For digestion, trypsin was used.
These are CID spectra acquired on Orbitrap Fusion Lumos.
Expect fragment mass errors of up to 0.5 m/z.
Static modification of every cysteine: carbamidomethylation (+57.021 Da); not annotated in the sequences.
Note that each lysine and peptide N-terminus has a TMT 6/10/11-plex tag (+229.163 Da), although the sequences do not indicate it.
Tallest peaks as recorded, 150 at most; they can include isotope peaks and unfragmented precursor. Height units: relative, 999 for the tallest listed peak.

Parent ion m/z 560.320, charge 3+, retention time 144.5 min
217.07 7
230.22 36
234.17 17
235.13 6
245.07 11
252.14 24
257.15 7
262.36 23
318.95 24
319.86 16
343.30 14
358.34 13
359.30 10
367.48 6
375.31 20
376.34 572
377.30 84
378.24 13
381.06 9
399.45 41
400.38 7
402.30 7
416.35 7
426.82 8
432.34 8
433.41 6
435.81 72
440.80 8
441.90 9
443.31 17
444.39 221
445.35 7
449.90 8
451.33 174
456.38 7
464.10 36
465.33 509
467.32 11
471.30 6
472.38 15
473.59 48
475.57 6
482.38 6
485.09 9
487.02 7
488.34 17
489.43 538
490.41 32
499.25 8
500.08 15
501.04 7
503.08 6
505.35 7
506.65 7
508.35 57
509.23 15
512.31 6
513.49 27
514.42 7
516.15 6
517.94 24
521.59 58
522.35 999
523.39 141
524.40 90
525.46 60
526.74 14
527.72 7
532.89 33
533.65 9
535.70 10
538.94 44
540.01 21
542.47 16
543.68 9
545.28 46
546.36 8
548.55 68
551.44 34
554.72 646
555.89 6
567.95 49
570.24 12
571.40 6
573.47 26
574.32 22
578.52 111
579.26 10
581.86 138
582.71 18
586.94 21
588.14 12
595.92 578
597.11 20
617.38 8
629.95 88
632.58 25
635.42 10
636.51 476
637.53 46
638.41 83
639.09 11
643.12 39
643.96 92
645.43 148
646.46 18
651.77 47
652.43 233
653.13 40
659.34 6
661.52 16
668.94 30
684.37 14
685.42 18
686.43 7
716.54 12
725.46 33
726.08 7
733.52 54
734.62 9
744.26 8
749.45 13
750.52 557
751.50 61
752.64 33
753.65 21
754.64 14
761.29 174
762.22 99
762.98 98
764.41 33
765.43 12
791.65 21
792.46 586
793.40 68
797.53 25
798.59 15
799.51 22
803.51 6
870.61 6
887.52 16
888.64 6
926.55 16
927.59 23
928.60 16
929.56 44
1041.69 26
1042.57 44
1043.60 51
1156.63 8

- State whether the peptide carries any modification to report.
  Modifications to report: none.

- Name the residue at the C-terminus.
  K = lysine.

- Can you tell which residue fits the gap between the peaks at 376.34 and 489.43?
  The residue matching the gap of 113.09 is leucine or isoleucine (L/I), residue mass 113.08.

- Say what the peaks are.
  376.34 (y1) | 377.30 (y1 isotope) | 444.39 (y5(2+)) | 465.33 (b6(2+)) | 489.43 (y2) | 490.41 (y2 isotope) | 517.94 (y6(2+)) | 522.35 (b7(2+)) | 554.72 (prec-H2O(3+)) | 595.92 (b8(2+)) | 632.58 (y9(2+)) | 636.51 (y3) | 637.53 (y3 isotope) | 645.43 (b4) | 646.46 (b4 isotope) | 652.43 (b9(2+)) | 733.52 (y4-NH3) | 734.62 (y4-NH3 isotope) | 750.52 (y4) | 751.50 (y4 isotope) | 792.46 (b5) | 793.40 (b5 isotope) | 929.56 (b6) | 1043.60 (b7)

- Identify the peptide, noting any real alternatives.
  - WSAAFHNFIK | high, 99%

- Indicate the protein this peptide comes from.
  Mitogen-activated protein kinase kinase kinase kinase 1 (MAP4K1, Q92918), residues 243 to 252.